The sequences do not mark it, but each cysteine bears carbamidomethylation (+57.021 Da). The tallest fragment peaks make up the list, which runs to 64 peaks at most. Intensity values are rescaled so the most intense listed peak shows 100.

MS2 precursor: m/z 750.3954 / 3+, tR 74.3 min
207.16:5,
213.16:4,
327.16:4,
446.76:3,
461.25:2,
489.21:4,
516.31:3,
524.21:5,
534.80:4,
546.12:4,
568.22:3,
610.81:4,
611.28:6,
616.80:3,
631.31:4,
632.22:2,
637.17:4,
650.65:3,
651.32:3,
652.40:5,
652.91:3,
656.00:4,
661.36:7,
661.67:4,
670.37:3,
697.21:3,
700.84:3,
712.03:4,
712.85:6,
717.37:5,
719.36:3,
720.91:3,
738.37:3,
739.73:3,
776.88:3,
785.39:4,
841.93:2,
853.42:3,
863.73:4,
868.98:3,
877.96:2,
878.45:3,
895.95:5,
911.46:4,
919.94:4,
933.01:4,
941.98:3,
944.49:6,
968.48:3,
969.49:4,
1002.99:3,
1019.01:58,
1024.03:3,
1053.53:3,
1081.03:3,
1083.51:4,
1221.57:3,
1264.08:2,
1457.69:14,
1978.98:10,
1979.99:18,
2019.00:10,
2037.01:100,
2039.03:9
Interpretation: VLGPEALLHVHDGYSVTQWK
Conf.: confident
Could also be: nothing close
Precursor error: +0.1 ppm | Intensity explained: 55% | Cleavages seen: 11 of 19 | Protein: Mucin-19-like (LOC106588549, A0ABM3E283) | Protein positions: 81-100 | Neutral mass: 2248.164 Da | Stretches of unproven order: E5-A6, L8-H11, Y14-S15, V16-T17, Q18-K20
Ion assignments: {"y(18)": 2037.01, "y(18)++": 1019.01, "y(17)": 1979.99, "y(18)-H2O": 2019.00, "y(5)": 661.36, "y(19)+++": 717.37, "y(7)": 911.46, "y(8) iso1": 969.49, "b(2)": 213.16, "y(13)++": 785.39, "y(9)": 1083.51, "y(8)": 968.48, "y(13)-NH3++": 776.88, "y(16)++": 941.98, "y(11)-H2O++": 651.32, "y(14)++": 841.93, "y(3)": 461.25}

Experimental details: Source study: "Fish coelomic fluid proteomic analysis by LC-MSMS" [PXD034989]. Proteins were subjected to digestion with trypsin. For these measurements the instrument was timsTOF Pro.